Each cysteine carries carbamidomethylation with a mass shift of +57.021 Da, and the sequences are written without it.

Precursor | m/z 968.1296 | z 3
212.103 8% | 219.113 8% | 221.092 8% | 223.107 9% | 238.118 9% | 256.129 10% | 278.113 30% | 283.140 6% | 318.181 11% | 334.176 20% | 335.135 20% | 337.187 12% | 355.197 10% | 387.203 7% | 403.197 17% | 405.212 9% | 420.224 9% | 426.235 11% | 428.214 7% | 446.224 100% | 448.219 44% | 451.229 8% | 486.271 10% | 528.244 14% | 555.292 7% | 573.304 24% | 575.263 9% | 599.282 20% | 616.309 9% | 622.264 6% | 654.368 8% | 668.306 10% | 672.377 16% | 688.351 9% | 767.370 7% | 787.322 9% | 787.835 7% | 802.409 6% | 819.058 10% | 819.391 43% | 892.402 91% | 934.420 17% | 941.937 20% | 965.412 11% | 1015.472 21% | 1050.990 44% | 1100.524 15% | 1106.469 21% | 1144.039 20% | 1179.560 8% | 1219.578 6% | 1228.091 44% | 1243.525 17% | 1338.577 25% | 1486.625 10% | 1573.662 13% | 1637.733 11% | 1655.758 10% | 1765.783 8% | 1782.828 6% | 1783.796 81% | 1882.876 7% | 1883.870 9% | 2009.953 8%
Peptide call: IGYNPASVAFVPISGWHGDN(deam)MLEPSDK
Confidence in the match: confident, 99%
Close rivals: nothing close
Theoretical neutral mass: 2901.3643 Da; Matched intensity: 81%; Backbone bonds with an ion: 18 of 26; Order taken from the database: I1-Y3, P12-I13, G15-W16, G18-D19, P24-K27
Matched peaks: 212.103 (internal NP); 219.113 (internal AF); 221.092 (internal GY); 238.118 (internal PAS-H2O); 256.129 (internal PAS); 278.113 (internal YN); 283.140 (internal NPA); 318.181 (internal VAF); 334.176 (b3); 335.135 (internal GYN); 355.197 (internal PASV); 405.212 (internal SVAF); 420.224 (a4); 426.235 (internal PASVA); 428.214 (y4-H2O); 446.224 (y4); 448.219 (b4); 528.244 (b5-NH3); 573.304 (internal PASVAF); 575.263 (y5); 599.282 (b6-NH3); 616.309 (b6); 622.264 (y11²⁺); 688.351 (y6); 802.409 (b8); 819.391 (y7); 892.402 (y16²⁺); 934.420 (y8); 941.937 (y17²⁺); 1015.472 (y18²⁺); 1050.990 (y19²⁺); 1100.524 (y20²⁺); 1106.469 (y10); 1144.039 (y21²⁺); 1179.560 (y22²⁺); 1219.578 (y23-NH3²⁺); 1228.091 (y23²⁺); 1243.525 (y11); 1486.625 (y13); 1573.662 (y14); 1765.783 (y16-H2O); 1783.796 (y16); 1882.876 (y17); 1883.870 (y17 isotope)

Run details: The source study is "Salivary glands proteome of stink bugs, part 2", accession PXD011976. The sample originates from Nezara viridula. Sample details: material: salivary glands; sex and stage: mature female; extract: soluble protein extract, trypsin digest. The digest was prepared with trypsin. Recorded on Q Exactive Plus.